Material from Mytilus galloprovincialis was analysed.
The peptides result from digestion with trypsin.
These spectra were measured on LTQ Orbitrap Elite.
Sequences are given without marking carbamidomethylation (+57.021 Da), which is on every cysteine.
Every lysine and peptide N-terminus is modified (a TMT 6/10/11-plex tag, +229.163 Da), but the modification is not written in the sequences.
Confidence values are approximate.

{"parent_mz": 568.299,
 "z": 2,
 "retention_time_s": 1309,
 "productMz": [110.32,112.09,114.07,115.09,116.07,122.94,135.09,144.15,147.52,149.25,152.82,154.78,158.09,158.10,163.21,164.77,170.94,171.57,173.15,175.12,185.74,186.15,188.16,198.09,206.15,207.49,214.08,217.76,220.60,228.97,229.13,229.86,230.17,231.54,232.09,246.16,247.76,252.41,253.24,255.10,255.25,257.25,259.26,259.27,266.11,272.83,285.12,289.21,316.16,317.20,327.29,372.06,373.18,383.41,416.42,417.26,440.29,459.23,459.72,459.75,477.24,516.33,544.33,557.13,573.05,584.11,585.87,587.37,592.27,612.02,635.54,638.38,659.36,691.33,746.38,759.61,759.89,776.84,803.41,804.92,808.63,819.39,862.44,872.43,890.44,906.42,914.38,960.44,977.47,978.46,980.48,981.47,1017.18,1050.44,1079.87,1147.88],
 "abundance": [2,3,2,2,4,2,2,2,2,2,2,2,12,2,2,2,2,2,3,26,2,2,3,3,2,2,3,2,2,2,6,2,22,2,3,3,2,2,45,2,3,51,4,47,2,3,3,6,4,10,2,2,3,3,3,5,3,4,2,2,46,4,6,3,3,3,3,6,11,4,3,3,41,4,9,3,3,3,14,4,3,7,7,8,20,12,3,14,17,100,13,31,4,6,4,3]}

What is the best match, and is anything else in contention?
1. SQVDSGSAR, very strong

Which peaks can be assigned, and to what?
{"Imm-R-NH3": 112.09, "y1-NH3": 158.09, "y1": 175.12, "int(SGS-H2O)": 214.08, "y2-NH3": 229.13, "tag ion": 230.17, "int(SGS)": 232.09, "y2": 246.16, "a1": 289.21, "y3-NH3": 316.16, "b1": 317.20, "y4-NH3": 373.18, "a2": 417.26, "y5-H2O": 459.23, "y5": 477.24, "a3": 516.33, "b3": 544.33, "y6": 592.27, "b4": 659.36, "y7": 691.33, "b5": 746.38, "b6": 803.41, "y8": 819.39, "a7": 862.44, "b7-H2O": 872.43, "b7": 890.44}

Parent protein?
Collagen, type VI, alpha (MGAL_10B022863, A0A8B6H779), residues 486 to 494.